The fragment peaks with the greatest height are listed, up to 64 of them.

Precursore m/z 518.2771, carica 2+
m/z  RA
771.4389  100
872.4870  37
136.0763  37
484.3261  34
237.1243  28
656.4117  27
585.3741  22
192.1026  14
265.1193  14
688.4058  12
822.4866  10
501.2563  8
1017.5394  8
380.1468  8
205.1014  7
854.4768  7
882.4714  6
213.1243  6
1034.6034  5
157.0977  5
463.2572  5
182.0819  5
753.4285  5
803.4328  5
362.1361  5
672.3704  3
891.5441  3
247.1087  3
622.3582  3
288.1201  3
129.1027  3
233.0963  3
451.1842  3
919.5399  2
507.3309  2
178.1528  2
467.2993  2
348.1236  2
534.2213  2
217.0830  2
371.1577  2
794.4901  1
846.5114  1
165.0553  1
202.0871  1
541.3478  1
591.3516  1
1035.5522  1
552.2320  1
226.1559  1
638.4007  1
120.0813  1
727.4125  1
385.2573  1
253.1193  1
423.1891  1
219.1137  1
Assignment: YTDATPLRV
P(correct): 99%
Lower-ranked matches: none close
PTMs: none; Molecular formula: C46H74N12O15; Precursor mass error: -0.0 ppm; Share of listed intensity explained: 71%; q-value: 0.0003; Taxon: Homo sapiens; Neutral mass: 1034.540 Da; Order taken from the database: P6-V9
Identified fragments:
| m/z | ion |
|---|---|
| 136.0763 | immonium Y |
| 217.0830 | internal TD |
| 237.1243 | a2 |
| 247.1087 | b2-H2O |
| 265.1193 | b2 |
| 288.1201 | internal TDA |
| 362.1361 | b3-H2O |
| 380.1468 | b3 |
| 423.1891 | a4 |
| 451.1842 | b4 |
| 467.2993 | y4-NH3 |
| 484.3261 | y4 |
| 534.2213 | b5-H2O |
| 552.2320 | b5 |
| 585.3741 | y5 |
| 638.4007 | y6-H2O |
| 656.4117 | y6 |
| 753.4285 | y7-H2O |
| 771.4389 | y7 |
| 854.4768 | y8-H2O |
| 872.4870 | y8 |
| 1035.5522 | precursor |
Probably co-isolated: TMDPKPLAY [z=2] - y1 182.0819, b2 233.0963, y2 253.1193, b3 348.1236, y4 463.2572, y5 591.3516, y6 688.4058, y7 803.4328

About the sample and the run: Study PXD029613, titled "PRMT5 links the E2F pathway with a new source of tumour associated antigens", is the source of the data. Taxonomy: Homo sapiens. Sample conditions: strain: HCT116; material: colon cancer cells. No protease was used to prepare these peptides. The mass spectrometer was Orbitrap Fusion Lumos.